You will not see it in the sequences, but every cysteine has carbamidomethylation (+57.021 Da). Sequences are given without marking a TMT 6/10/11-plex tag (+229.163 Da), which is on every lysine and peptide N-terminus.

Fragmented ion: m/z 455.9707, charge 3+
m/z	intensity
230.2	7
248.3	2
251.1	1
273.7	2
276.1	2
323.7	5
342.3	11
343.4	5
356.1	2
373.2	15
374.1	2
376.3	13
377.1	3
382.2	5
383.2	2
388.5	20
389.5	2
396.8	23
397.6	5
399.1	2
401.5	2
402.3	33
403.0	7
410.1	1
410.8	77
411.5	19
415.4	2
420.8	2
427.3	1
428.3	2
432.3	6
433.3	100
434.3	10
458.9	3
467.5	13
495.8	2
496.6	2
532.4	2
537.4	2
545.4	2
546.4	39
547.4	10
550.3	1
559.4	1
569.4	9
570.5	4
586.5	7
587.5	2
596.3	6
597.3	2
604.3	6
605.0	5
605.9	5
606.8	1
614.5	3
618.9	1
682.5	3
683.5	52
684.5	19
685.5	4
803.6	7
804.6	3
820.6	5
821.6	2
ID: LIINHLGK - very strong
Mods: only the fixed ones
Chemical formula: C58[13C]8H114N14[15N]2O14
Error: -0.5 ppm
Explained intensity: 57%
Backbone bonds with an ion: 4 of 7
Protein's organism: Pelagomonas calceolata
Labelled peaks: y1 = 376.3; y1 M+1 = 377.1; b5^2+ = 410.8; a2 = 428.3; y2 = 433.3; y2 M+1 = 434.3; b6^2+ = 467.5; b7^2+ = 495.8; y3 = 546.4; y3 M+1 = 547.4; b3 = 569.4; b3 M+1 = 570.5; b4 or y4 = 683.5; b5-NH3 = 803.6; b5-NH3 M+1 = 804.6; b5 = 820.6; b5 M+1 = 821.6

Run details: Organism(s): Pelagomonas calceolata. Recorded for this sample: strain: CCMP1756; material: cells; medium: Aquil synthetic seawater; mixed conditions: iron replete, deplete and resupply at high and low light, day and night, plus pooled reference; fraction: 4. Cleaved with trypsin. Precursors were fragmented using CID; instrument: LTQ Orbitrap Velos. Low-resolution MS/MS; allow 0.5 m/z on fragment masses.